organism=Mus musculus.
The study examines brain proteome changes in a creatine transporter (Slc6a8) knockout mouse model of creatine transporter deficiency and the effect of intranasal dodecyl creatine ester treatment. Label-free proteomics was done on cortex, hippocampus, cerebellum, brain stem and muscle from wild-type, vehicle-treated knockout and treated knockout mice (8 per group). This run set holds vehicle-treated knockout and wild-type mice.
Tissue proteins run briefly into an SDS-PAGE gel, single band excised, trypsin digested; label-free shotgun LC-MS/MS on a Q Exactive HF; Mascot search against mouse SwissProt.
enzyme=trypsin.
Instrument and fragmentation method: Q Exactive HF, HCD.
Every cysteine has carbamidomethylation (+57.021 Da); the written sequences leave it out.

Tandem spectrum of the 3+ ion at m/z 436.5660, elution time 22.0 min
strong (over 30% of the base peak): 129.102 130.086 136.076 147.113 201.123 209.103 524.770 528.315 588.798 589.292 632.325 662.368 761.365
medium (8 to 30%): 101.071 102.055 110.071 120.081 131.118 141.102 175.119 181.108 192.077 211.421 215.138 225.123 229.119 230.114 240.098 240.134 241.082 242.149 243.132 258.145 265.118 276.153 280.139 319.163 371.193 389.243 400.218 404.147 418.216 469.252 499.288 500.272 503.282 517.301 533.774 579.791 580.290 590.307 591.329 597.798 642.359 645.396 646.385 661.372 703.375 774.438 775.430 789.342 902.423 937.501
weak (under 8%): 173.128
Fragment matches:
147.113 → y1 +K
276.153 → y2 +E
389.243 → y3 +L
517.301 → y4 +Q
645.396 → y5 +K
774.438 → y6 +E
937.501 → y7 +Y
469.252 → y7(2+)
533.774 → y8(2+) +E
597.798 → y9(2+) +Q
242.149 → b2 +IQ
371.193 → b3 +E
129.102 → y1-18
130.086 → y1-17
258.145 → y2-18
499.288 → y4-18
500.272 → y4-17
524.770 → y8-18(2+)
588.798 → y9-18(2+)
589.292 → y9-17(2+)
225.123 → b2-17
902.423 → b7-17
215.138 → internal-LE-28
243.132 → internal-LE
101.071 → imm. Q
102.055 → imm. E
136.076 → imm. Y
Interpretation: IQEYEKQLEK (confident, 99%)
Mods: none; Theoretical neutral mass: 1306.6769 Da; Matched intensity: 52%; Cleavages seen: 9 of 9; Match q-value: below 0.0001; Observed mass: 1306.676 Da; Order not fixed by the main ion series: none